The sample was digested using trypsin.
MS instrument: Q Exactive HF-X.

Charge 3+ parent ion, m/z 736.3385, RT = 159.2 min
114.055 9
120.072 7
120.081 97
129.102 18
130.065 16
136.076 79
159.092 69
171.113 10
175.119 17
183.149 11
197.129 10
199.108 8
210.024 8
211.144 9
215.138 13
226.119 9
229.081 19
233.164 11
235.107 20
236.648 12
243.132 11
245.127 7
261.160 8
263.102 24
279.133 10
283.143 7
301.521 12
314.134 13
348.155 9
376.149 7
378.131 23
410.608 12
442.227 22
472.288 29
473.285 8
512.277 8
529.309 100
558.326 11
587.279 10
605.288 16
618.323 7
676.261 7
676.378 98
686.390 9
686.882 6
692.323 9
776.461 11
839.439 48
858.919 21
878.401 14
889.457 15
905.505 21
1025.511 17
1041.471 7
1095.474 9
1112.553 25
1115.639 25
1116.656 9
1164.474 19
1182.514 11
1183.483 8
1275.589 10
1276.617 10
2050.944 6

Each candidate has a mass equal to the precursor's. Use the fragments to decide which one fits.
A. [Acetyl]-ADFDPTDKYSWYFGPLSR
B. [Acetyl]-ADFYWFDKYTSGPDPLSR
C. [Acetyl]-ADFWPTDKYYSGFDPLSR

Option A: [Acetyl]-ADFDPTDKYSWYFGPLSR. Per candidate, the matched b and y ions number 13 for A, 6 for B and 6 for C.

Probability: 99%
Peak annotations:
* 529.309 = y5+
* 676.378 = y6+
* 120.081 = Imm-F
* 136.076 = Imm-Y
* 159.092 = Imm-W
* 839.439 = y7+
* 472.288 = y4+
* 1112.553 = y9+
* 263.102 = internal DF
* 378.131 = internal DFD
* 442.227 = internal PTDK
* 858.919 = y14++
* 235.107 = internal DF-CO
* 1164.474 = b10-H2O+
* 229.081 = b2+
* 1025.511 = y8+
* 175.119 = y1+
* 605.288 = internal PTDKY
* 314.134 = internal DPT
* 236.648 = y4++
* 183.149 = internal PL-CO
* 171.113 = internal PT-CO
* 692.323 = internal PTDKYS
* 211.144 = internal PL
* 114.055 = b1+
* 348.155 = a3+
* 1095.474 = b9+
* 512.277 = y5-NH3+
* 199.108 = internal PT
* 245.127 = y2-NH3+
* 376.149 = b3+